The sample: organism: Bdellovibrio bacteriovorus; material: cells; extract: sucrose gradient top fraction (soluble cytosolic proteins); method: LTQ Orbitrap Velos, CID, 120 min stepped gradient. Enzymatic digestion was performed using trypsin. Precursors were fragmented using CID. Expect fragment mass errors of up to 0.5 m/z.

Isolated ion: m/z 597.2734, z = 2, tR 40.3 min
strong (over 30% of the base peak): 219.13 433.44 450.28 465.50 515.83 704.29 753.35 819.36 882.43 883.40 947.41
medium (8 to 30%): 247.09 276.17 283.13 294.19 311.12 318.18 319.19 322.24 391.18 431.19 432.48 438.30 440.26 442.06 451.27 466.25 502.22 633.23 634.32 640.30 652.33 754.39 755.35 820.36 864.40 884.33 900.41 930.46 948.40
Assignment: VFQDAMAHM[+15.9949]K
How sure: very high
Other possibilities: none found
Modified residues: oxidation on M9
Formula: C51H80N14O15S2
Theoretical neutral mass: 1192.5369 Da
Precursor mass error: -3.9 ppm
Matched intensity: 37%
Bonds covered: 7 of 9
Source protein: Phosphate-specific transport system accessory protein PhoU (B9G79_13525, A0A1Z3NAQ3)
Protein's organism: Bdellovibrio bacteriovorus
Residues the ladder does not order: V1-F2, M9-K10
Ion assignments: 219.13 [a2], 247.09 [b2], 276.17 [y2-H2O], 294.19 [y2], 431.19 [y3], 502.22 [y4], 633.23 [y5], 634.32 [y5 isotope], 704.29 [y6], 819.36 [y7], 820.36 [y7 isotope], 882.43 [b8-H2O], 900.41 [b8], 947.41 [y8], 948.40 [y8 isotope]